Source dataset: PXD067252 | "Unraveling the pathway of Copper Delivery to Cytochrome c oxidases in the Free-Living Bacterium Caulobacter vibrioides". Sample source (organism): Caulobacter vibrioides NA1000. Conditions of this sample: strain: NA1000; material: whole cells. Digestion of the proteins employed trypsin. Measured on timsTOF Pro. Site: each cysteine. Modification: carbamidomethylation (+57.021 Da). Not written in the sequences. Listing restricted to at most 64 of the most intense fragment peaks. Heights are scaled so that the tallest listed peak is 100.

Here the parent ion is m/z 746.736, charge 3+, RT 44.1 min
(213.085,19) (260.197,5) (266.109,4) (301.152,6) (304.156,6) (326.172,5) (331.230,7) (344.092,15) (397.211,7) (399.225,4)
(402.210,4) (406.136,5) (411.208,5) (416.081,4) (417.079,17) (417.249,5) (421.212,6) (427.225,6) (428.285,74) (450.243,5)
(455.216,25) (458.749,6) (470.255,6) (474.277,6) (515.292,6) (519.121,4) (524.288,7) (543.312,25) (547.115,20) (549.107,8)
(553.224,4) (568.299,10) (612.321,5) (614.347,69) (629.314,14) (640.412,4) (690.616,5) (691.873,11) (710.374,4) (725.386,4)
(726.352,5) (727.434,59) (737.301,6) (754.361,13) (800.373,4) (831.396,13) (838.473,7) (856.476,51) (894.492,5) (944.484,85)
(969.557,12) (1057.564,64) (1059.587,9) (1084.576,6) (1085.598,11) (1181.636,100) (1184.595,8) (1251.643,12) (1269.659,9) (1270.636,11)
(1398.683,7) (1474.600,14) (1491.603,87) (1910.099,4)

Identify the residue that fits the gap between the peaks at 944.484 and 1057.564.
A gap of 113.080 fits leucine or isoleucine (L/I), residue mass 113.084.

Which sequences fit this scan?
GYLSVSHSILPDIEIADPALK - very strong

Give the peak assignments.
{"1181.64": "y11", "944.48": "b9", "428.29": "y4", "614.35": "y6", "1057.56": "b10", "727.43": "y7", "856.48": "y8", "543.31": "y5", "213.09": "int PD", "831.40": "b8", "969.56": "y9", "1251.64": "b12-H2O", "691.87": "b13^2", "568.30": "int PDIEI", "331.23": "y3", "838.47": "y8-H2O", "1084.58": "y10", "421.21": "b4", "260.20": "y2", "326.17": "int LPD", "726.35": "b7-H2O"}

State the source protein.
Inosine-uridine nucleoside N-ribohydrolase (CCNA_02005, A0A0H3C7Y5), residues 273 to 293.

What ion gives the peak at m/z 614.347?
m/z 614.347 is y6: the last 6 residues (ADPALK), charge 1+.

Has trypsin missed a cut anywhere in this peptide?
None were missed.

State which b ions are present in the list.
b4, b8, b9, b10 and b13.